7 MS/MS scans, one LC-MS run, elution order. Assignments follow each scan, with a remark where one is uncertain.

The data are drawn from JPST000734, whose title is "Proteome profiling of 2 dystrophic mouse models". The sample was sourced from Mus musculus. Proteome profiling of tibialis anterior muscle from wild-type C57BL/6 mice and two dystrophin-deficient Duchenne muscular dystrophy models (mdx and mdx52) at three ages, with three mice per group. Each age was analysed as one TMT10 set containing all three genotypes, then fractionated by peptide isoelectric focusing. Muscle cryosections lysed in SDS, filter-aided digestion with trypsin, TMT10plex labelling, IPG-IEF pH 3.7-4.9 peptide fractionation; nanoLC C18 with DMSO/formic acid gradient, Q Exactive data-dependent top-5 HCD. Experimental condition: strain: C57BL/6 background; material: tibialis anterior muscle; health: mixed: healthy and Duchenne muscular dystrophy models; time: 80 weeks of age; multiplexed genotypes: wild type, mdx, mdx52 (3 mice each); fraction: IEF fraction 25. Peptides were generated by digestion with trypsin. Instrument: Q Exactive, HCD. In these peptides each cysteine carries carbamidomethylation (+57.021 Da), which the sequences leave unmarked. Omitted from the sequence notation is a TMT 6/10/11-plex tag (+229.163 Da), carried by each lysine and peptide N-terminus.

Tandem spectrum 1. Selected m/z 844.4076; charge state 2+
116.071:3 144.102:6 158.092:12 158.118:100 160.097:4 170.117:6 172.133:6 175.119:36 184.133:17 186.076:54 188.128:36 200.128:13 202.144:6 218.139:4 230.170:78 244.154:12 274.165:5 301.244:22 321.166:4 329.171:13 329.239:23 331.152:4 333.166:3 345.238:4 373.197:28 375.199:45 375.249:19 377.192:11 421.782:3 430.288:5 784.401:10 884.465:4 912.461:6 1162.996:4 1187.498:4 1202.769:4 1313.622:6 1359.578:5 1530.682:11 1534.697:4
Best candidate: VTAD(-h2o)GEQTGQDAER
Posterior probability: 0.75
Other candidates: VTADGE(-h2o)QTGQDAER (0.10)
Positional isomers that this scan does not fully resolve.
Protein's organism: Mus musculus
Labelled peaks, taking the likeliest candidate: whole tag (230.170); y3 (375.199); y1 (175.119); b1 (329.239); a1 (301.244); y1-NH3 (158.092); b6 (784.401); b7 (912.461); b11 (1313.622); y13 (1359.578); b2 (430.288); a7 (884.465); y11 (1187.498)

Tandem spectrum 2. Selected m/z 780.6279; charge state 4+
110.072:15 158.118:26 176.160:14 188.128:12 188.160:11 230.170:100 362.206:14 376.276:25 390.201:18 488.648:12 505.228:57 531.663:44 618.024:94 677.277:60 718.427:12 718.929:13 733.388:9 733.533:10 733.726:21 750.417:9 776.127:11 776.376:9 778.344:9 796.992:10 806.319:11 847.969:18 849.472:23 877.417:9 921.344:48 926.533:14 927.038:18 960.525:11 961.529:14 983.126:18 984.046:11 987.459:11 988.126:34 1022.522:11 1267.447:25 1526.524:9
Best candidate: CDGDEDCADGSDEKNCVKK picked at isotope +1
Posterior probability: 0.99
Other candidates: none found
Cleavages seen: 11 of 18; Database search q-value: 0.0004; Protein's organism: Mus musculus
Labelled peaks: whole tag (230.170); y10^3 (618.024); b4 (677.277); b2 (505.228); b6 (921.344); y7^3 (531.663); y1 (376.276); b9 (1267.447); y13^3 iso1 (733.726); b1 (390.201); y10^2 iso1 (927.038); y10^2 (926.533); a1 (362.206); y6^3 (488.648); p-NH3^4 (776.127); y11^2 (984.046); b5 (806.319); y7^2 (796.992); y2 (733.533); b12 (1526.524); y13^3 (733.388); p-NH3^4 iso1 (776.376)

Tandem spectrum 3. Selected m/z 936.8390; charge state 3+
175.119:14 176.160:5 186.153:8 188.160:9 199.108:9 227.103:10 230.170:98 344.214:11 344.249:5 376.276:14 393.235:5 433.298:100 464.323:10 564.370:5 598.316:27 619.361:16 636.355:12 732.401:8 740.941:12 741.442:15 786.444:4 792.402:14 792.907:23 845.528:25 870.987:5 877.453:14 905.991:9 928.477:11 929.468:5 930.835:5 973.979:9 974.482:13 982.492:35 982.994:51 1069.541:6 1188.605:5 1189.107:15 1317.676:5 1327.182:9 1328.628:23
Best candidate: RD(-h2o)DQTLESGDKYDIIADGK
Posterior probability: 0.20
Other candidates: RDD(-h2o)QTLESGDKYDIIADGK (0.20)
Positional isomers that this scan does not fully resolve.
Labelled peaks, taking the likeliest candidate: y2 (433.298); whole tag (230.170); b13^2 iso1 (982.994); b13^2 (982.492); b3 (598.316); y6 (845.528); b10 (1328.628); y4 (619.361); y9^2 iso1 (741.442); y1 (376.276); b13-NH3^2 iso1 (974.482); int DKY (636.355); y9^2 (740.941); b13-NH3^2 (973.979); b7 (1069.541); p-H2O^3 (930.835); b17^2 (1188.605)

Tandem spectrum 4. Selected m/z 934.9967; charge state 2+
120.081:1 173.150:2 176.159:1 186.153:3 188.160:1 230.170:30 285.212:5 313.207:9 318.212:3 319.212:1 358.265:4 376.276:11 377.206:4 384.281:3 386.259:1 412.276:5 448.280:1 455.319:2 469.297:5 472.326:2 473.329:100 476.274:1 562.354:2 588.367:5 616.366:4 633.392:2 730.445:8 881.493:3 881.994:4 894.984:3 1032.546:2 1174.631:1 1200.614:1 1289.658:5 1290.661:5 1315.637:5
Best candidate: M(ox)VGFRSLEDDPK picked at isotope +1
Posterior probability: 0.35
Other candidates: none found
Labelled peaks: y2 (473.329); whole tag (230.170); y1 (376.276); b3-CH4SO (469.297); b2-CH4SO (412.276); b1 (377.206); y1-H2O (358.265); b4-CH4SO (616.366); y7 (1032.546); y2-H2O (455.319); imm(F) (120.081); a2 (448.280); b2 (476.274)

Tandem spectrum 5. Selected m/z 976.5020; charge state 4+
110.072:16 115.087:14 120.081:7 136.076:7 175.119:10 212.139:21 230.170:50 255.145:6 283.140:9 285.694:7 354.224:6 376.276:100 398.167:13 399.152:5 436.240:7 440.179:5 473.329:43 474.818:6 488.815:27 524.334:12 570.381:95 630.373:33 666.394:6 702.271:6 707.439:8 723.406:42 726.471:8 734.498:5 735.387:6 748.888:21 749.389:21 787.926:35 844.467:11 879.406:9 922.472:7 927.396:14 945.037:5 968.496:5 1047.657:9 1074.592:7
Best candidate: FKLEAPDADELPRSDFDPGQDTYQHPPK picked at isotope +2
Posterior probability: 0.30
Other candidates: FKLEAPDADELPRSDFDPGQDTYQ(deam)HPPK picked at isotope +1 (0.30); FKLEAPDADELPRSDFDPGQ(deam)DTYQHPPK picked at isotope +1 (0.25)
A deamidated peptide is hard to tell from a heavier isotope of the unmodified one.
Protein's organism: Mus musculus
Labelled peaks, taking the likeliest candidate: y1 (376.276); y3 (570.381); whole tag (230.170); y2 (473.329); b9^2 (723.406); b10^2 (787.926); b7^2 (630.373); b4^2 (488.815); y11^2 iso1 (749.389); y11^2 (748.888); imm(H) (110.072); int DPGQ (398.167); b5^2 (524.334); b11^2 (844.467); b5 (1047.657); int PGQ (283.140); y4 (707.439); imm(Y) (136.076); y3^2 (285.694); imm(F) (120.081); y4^2 (354.224); b2 (734.498); int PDAD (399.152)

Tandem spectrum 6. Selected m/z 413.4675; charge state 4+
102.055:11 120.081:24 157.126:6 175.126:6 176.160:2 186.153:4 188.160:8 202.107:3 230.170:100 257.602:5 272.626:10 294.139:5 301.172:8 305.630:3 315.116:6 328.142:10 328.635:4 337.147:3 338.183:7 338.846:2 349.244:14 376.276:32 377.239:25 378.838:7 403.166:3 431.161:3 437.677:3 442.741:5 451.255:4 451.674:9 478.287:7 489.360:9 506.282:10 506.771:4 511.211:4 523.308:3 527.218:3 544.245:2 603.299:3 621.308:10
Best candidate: no confident match

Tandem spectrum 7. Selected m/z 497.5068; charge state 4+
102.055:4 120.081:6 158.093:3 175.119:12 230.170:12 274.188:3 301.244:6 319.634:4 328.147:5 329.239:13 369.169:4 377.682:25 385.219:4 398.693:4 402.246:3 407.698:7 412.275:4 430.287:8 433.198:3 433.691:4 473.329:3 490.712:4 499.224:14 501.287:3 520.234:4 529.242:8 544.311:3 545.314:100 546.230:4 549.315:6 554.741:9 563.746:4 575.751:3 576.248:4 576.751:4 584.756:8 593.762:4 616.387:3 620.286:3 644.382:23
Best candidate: VTDVIEGTEVQFQVR with a calcium ion in place of two protons (+37.947 Da) (unlocalised)
Posterior probability: 0.90
Other candidates: none found
Protein's organism: Mus musculus
Labelled peaks: b3 (545.314); b4 (644.382); b1 (329.239); y1 (175.119); whole tag (230.170); b2 (430.287); a1 (301.244); y4 (549.315); imm(F) (120.081); b2-H2O (412.275); y3-NH3 (385.219); imm(E) (102.055); y1-NH3 (158.093); a4 (616.387); y2 (274.188); y3 (402.246)